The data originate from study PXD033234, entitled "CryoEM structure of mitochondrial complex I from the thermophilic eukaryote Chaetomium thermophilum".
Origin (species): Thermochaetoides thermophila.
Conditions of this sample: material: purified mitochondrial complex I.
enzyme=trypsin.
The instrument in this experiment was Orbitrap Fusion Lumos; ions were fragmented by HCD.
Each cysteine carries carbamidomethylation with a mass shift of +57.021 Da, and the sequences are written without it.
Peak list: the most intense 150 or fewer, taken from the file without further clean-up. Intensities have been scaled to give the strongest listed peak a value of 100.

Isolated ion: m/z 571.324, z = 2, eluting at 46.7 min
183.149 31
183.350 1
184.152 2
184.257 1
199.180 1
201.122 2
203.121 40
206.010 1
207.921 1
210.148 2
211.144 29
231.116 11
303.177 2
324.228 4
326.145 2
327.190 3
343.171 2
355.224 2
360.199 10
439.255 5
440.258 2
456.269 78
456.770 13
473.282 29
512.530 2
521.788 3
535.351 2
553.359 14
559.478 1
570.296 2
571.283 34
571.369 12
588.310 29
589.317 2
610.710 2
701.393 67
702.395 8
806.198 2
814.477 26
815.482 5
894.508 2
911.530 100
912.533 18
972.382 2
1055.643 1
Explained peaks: y2 (303.177); y3 (360.199); y4 (473.282); y5 (588.310); y6 (701.393); y7 (814.477); y8 (911.530); y8 2+ (456.269); y9 2+ (521.788); b2 (231.116); y3-NH3 (343.171); y8-NH3 (894.508); a2 (203.121); int(PL-CO) (183.149); int(PL) (211.144); int(PLL) (324.228); int(PLLD) (439.255); int(PL-CO) 13C (184.152); int(PLLD) 13C (440.258); y8 2+ 13C (456.770); y5 13C (589.317); y6 13C (702.395); y7 13C (815.482); y8 13C (912.533)
Top hit: VMPLLDLGQR [0.99]
Formula: C50H88N14O14S
Intensity explained: 85%
Bonds covered: 8 of 9
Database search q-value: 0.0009
Protein match: Uncharacterized protein (CTHT_0052320, G0SDM6)
Protein positions: 142-151
Measured neutral mass: 1140.633 Da
Stretches of unproven order: Q9-R10